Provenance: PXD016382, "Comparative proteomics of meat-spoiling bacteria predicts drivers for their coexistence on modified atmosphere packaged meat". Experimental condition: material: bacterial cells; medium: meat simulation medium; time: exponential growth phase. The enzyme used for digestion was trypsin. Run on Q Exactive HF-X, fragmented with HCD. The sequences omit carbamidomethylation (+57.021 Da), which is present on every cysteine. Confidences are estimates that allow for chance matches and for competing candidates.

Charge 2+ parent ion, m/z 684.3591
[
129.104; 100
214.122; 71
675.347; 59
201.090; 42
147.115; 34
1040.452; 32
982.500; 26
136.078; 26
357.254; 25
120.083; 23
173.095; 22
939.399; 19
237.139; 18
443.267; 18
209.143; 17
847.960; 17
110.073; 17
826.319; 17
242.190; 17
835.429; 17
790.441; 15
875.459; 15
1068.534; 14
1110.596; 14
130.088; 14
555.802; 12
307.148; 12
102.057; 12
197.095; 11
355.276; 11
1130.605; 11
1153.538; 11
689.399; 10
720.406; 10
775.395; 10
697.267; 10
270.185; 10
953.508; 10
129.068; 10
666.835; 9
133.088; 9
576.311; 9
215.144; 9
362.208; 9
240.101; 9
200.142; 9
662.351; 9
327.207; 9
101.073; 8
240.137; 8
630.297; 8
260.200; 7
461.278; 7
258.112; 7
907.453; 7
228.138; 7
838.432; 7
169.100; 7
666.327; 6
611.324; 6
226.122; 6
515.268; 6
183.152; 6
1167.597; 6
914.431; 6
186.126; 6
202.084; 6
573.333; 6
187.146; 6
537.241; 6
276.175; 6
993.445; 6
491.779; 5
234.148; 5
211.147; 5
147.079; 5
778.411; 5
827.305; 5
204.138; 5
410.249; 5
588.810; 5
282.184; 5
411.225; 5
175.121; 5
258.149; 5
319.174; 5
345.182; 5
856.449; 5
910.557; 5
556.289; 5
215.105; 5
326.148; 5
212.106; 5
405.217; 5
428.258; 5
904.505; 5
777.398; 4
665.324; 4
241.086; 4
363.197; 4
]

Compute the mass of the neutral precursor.
That works out to 1366.704 Da: (m/z − 1.00728) × 2.

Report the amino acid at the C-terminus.
K, lysine.

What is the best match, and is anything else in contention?
1. EQKFDFSEPIK, probable

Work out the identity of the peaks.
147.12 y1 | 260.20 y2 | 357.25 y3 | 573.33 y5 | 720.41 y6 | 835.43 y7 | 982.50 y8 | 1110.60 y9 | 555.80 y9++ | 258.11 b2 | 129.10 y1-H2O | 130.09 y1-NH3 | 242.19 y2-H2O | 611.32 y10-NH3++ | 240.10 b2-H2O | 241.09 b2-NH3 | 515.27 b4-H2O | 630.30 b5-H2O | 993.45 b8-H2O | 102.06 a1 | 675.35 prec-H2O++ | 101.07 immonium Q | 120.08 immonium F
Apparently also in the isolation window: VNITLECTECK, charge 2, m/z 683.83; its peaks: 214.12 b2 | 307.15 y2 | 327.21 b3 | 428.26 b4 | 537.24 y4 | 826.32 y6 | 939.40 y7 | 1040.45 y8 | 1153.54 y9